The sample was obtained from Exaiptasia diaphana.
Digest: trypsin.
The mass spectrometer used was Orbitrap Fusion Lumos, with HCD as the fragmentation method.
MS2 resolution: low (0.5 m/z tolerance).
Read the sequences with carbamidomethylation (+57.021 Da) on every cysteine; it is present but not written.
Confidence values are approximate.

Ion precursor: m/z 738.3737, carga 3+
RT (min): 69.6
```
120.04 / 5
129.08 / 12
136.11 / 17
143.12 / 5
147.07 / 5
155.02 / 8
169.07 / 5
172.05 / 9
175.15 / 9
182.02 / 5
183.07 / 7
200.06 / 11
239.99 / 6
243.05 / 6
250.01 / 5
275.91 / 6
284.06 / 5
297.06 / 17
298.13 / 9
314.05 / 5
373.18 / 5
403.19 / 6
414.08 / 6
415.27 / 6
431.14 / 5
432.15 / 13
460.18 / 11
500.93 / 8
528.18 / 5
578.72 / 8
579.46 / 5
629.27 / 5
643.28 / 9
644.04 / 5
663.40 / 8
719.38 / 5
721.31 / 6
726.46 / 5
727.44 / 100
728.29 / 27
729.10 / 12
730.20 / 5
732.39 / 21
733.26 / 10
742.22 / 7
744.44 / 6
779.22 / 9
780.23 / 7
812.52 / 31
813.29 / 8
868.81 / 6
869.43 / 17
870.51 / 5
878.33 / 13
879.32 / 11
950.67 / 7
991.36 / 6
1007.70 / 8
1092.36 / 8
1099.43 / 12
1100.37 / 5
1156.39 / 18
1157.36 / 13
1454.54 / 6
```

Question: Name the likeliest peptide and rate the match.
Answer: QANYLGLPAEGPFKPEYYR
How sure: high

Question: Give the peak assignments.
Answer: imm F (120.04); imm Y (136.11); a2 (172.05); y1 (175.15); b2-H2O (182.02); b2-NH3 (183.07); b2 (200.06); b3-NH3 (297.06); b3 (314.05); b4-NH3 (460.18); y9++ (578.72); b6-H2O (629.27); y10++ (643.28); y5 or y12++ (727.44); y14++ (812.52); y15++ (869.43); y16++ (950.67); y17++ (1007.70); y8 (1099.43); y8 13C (1100.37); y9 (1156.39); y9 13C (1157.36)

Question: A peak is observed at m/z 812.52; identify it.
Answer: m/z 812.52 is due to y14++, that is, the last 14 residues (GLPAEGPFKPEYYR), charge 2+.

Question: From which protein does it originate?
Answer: Adenosylhomocysteinase (A0A913XDP4), residues 415 to 433.